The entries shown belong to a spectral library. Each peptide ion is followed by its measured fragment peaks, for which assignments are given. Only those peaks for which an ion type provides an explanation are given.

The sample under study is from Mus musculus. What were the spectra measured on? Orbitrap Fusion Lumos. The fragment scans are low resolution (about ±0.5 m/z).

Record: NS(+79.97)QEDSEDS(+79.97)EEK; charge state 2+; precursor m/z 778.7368
{1049.5, 68%} "y(9)-H3PO4"
{1018.4, 23%} "y(8)"
{920.4, 92%} "y(8)-H3PO4"
{903.4, 32%} "y(7)"
{887.4, 22%} "b(8)-H3PO4"
{806.4, 33%} "y(7)-H3PO4 isotope"
{805.4, 64%} "y(7)-H3PO4"
{718.3, 38%} "y(6)-H3PO4"
{636.3, 24%} "b(5)-H2O"
{589.3, 98%} "y(5)-H3PO4 or y(10)-H3PO4^2"
{572.1, 28%} "y(4)"
{556.2, 22%} "b(5)-H3PO4"
{474.3, 47%} "y(4)-H3PO4"
{441.1, 29%} "b(4)-H3PO4"
{387.2, 26%} "y(3)-H2O"
{312.1, 56%} "b(3)-H3PO4"
{276.2, 87%} "y(2)"
{184.1, 33%} "b(2)-H3PO4"
{147.1, 54%} "y(1)"
{129.1, 100%} "y(1)-H2O"
Confidence: 0.99

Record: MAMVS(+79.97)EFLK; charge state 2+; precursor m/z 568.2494
{537.3, 10%} "y(4) isotope"
{536.3, 37%} "y(4)"
{408.1, 9%} "y(3) isotope"
{407.2, 38%} "y(3)"
{260.2, 63%} "y(2)"
{242.2, 9%} "y(2)-H2O"
{175.1, 9%} "a(2)"
{147.1, 100%} "y(1)"
{129.1, 38%} "y(1)-H2O"
Confidence: 0.98

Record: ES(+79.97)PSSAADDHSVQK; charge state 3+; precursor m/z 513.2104
{899.4, 36%} "y(8)"
{598.4, 27%} "y(5)"
{529.4, 54%} "y(10)^2"
{461.3, 46%} "y(4)"
{450.3, 57%} "y(8)^2"
{374.4, 26%} "y(3)"
{297.0, 29%} "b(2)"
{279.1, 31%} "b(2)-H2O"
{258.2, 47%} "y(2)-NH3"
{199.1, 31%} "b(2)-H3PO4"
{147.1, 87%} "y(1)"
{129.1, 100%} "y(1)-H2O"
Confidence: 0.95